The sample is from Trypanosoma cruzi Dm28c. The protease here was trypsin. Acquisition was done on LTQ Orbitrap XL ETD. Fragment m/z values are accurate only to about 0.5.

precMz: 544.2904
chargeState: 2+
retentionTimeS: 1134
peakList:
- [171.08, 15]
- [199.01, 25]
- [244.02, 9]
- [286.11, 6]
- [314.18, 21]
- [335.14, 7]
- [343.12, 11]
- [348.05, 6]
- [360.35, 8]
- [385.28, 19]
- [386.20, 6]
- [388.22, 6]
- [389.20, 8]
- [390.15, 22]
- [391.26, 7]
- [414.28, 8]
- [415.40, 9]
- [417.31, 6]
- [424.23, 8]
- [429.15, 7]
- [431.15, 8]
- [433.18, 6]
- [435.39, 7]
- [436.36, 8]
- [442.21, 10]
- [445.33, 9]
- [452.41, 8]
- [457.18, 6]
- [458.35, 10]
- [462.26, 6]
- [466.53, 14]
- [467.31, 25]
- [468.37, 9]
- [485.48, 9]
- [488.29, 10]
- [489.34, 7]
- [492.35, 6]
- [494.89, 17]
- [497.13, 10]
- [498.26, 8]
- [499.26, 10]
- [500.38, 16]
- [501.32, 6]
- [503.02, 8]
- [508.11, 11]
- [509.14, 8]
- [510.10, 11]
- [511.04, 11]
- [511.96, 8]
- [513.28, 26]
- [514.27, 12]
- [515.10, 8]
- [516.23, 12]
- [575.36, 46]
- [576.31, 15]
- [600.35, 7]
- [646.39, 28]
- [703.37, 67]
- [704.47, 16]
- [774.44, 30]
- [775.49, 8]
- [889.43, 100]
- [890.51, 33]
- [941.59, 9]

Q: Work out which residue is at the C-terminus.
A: That is lysine (K).

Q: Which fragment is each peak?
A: a(2)+ 171.08, b(2)+ 199.01, a(3)+ 286.11, b(3)+ 314.18, y(3)+ 360.35, b(4)+ 385.28, b(4)+ M+1 386.20, a(5)+ 414.28, b(5)-H2O+ 424.23, y(9)-H2O++ 436.36, b(5)+ 442.21, y(9)++ 445.33, y(4)+ 488.29, y(10)++ 494.89, b(6)+ 513.28, b(6)+ M+1 514.27, y(5)+ 575.36, y(5)+ M+1 576.31, b(7)+ 600.35, y(6)+ 646.39, y(7)+ 703.37, y(7)+ M+1 704.47, y(8)+ 774.44, y(8)+ M+1 775.49, y(9)+ 889.43, y(9)+ M+1 890.51, b(10)+ 941.59

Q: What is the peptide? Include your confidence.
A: VVDAGASQNVK (confidence 0.99)

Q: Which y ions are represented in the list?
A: y3, y4, y5, y6, y7, y8, y9 and y10.